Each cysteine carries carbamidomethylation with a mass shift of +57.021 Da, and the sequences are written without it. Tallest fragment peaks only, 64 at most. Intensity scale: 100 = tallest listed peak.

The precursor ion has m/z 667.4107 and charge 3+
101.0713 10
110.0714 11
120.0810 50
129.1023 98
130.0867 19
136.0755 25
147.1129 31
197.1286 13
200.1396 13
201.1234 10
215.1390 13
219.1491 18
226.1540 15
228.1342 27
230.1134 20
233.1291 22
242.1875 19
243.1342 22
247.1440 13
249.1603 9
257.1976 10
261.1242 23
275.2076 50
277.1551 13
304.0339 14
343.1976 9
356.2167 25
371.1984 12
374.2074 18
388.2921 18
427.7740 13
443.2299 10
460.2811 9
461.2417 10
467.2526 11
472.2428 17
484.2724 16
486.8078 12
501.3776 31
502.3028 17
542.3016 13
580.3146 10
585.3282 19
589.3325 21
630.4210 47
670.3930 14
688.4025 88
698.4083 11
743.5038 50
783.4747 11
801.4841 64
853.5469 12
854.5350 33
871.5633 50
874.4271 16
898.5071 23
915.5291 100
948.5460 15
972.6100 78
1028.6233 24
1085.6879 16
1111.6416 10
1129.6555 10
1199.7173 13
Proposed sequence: KPYLSVLNLTQIELIKK - 0.99
Modifications: none | Error: +1.1 ppm | Share of listed intensity explained: 84% | Protein: Phosphoenolpyruvate carboxylase (ppc, A0AAI8QHA9) | Residues: 857-873 | Organism: Helicobacter cinaedi | Precursor neutral mass: 1999.210 Da
Labelled peaks:
101.0713	imm Q
129.1023	y1-H2O
130.0867	y1-NH3
136.0755	imm Y
147.1129	y1
197.1286	LT-H2O internal
200.1396	LN-CO internal
201.1234	LS internal
215.1390	LT internal
226.1540	b2
228.1342	LN internal
230.1134	TQ internal
233.1291	PY-CO internal
242.1875	IK internal
243.1342	IE internal
249.1603	YL-CO internal
257.1976	y2-H2O
261.1242	PY internal
275.2076	y2
277.1551	YL internal
343.1976	LTQ internal
356.2167	IEL internal
374.2074	PYL internal
388.2921	y3
427.7740	y7-NH3(2+)
461.2417	PYLS internal
472.2428	TQIE internal
486.8078	y8(2+)
501.3776	y4
502.3028	b4
589.3325	b5
630.4210	y5
670.3930	b6-H2O
688.4025	b6
743.5038	y6
783.4747	b7-H2O
801.4841	b7
853.5469	y7-H2O
854.5350	y7-NH3
871.5633	y7
898.5071	b8-NH3
915.5291	b8
972.6100	y8
1028.6233	b9
1085.6879	y9
1111.6416	b10-H2O
1129.6555	b10
1199.7173	y10

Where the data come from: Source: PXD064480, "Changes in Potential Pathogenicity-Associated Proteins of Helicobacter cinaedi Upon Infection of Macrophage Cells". The sample was taken from Helicobacter cinaedi CCUG 18818 = ATCC BAA-847. The sample: strain: ATCC BAA-847. Protease: trypsin. Measured on Q Exactive HF.